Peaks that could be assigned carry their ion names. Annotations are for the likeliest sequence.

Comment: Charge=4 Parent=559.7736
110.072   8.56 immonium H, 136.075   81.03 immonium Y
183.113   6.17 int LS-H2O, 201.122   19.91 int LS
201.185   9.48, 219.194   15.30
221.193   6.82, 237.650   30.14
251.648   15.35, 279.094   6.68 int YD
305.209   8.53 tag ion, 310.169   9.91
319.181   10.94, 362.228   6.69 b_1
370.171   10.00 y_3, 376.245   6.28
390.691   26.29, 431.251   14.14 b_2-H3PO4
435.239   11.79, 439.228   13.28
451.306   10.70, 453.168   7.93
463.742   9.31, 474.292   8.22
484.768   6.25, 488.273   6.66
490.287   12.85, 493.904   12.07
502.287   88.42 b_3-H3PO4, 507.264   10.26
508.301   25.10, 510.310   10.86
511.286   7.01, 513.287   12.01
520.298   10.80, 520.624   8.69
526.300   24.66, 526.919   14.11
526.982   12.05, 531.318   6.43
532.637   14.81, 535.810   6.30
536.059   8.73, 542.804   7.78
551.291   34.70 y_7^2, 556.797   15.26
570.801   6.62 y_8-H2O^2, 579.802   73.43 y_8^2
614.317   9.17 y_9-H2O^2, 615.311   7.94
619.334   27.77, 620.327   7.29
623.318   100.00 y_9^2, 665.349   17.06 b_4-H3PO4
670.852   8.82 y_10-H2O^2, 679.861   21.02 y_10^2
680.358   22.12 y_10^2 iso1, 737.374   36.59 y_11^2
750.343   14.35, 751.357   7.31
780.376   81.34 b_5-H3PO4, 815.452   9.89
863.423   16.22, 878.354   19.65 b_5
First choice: (+304.21)-GS(+79.97)AYDLSGPSK(+304.21)DHVD [high]
Formula: C79[13C]14H147N24[15N]2O35P
Precursor error: -0.8 ppm
Share of listed intensity explained: 57%
Bonds covered: 7 of 14
Measured neutral mass: 2235.065 Da
Stretches of unproven order: S2-Y4, P9-D12, H13-D15

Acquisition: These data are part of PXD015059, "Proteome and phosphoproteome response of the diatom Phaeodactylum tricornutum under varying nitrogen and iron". Taxonomy: Phaeodactylum tricornutum. Experimental condition: material: cells; fraction: fraction 2. The data come from LTQ Orbitrap Velos.